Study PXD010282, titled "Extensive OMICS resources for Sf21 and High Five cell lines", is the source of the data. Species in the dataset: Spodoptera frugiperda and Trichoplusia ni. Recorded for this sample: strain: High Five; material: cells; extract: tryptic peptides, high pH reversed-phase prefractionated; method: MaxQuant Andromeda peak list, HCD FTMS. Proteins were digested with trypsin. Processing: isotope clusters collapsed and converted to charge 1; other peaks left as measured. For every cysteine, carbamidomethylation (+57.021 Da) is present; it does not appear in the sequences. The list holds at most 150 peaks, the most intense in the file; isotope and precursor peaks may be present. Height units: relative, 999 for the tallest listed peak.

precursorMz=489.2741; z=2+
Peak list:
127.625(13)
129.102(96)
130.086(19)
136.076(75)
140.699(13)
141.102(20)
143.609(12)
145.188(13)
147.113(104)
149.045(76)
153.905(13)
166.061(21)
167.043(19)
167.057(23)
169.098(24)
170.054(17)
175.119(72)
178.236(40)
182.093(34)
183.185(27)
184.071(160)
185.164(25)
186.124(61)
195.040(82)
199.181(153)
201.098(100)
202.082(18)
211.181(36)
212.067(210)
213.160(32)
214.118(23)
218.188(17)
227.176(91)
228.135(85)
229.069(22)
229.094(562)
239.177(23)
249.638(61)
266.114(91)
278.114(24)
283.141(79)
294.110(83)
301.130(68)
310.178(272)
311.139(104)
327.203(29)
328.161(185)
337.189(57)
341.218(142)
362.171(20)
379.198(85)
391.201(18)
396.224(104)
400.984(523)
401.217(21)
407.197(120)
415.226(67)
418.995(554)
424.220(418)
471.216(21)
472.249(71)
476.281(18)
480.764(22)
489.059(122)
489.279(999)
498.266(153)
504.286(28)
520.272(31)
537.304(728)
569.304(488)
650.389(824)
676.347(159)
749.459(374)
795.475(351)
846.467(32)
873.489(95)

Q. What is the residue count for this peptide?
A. Peptide length = 8 residues.

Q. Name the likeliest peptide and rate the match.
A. NNVIINYK (99%)

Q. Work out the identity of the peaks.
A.
- y1-H2O, 129.10
- y1-NH3, 130.09
- Y immonium, 136.08
- y1, 147.11
- int. VI-CO, 185.16
- int. NV-CO, 186.12
- int. II-CO, 199.18
- a2, 201.10
- b2-NH3, 212.07
- int. VI, 213.16
- int. NV, 214.12
- int. II, 227.18
- int. IN, 228.14
- b2, 229.09
- int. NY, 278.11
- y2, 310.18
- b3-NH3, 311.14
- int. NVI, 327.20
- b3, 328.16
- int. IIN, 341.22
- int. INY, 391.20
- y3-NH3, 407.20
- y3, 424.22
- precursor-NH3²⁺, 480.76
- precursor²⁺, 489.28
- int. IINY, 504.29
- y4, 537.30
- y5, 650.39
- y6, 749.46
- y7-NH3, 846.47

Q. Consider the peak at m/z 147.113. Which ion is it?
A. The signal at m/z 147.113 is annotated y1: the last residue (K), charge 1+.

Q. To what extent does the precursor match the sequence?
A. Using the theoretical m/z of 489.2744, one obtains an error of -0.5 ppm.

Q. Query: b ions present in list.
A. b2 and b3.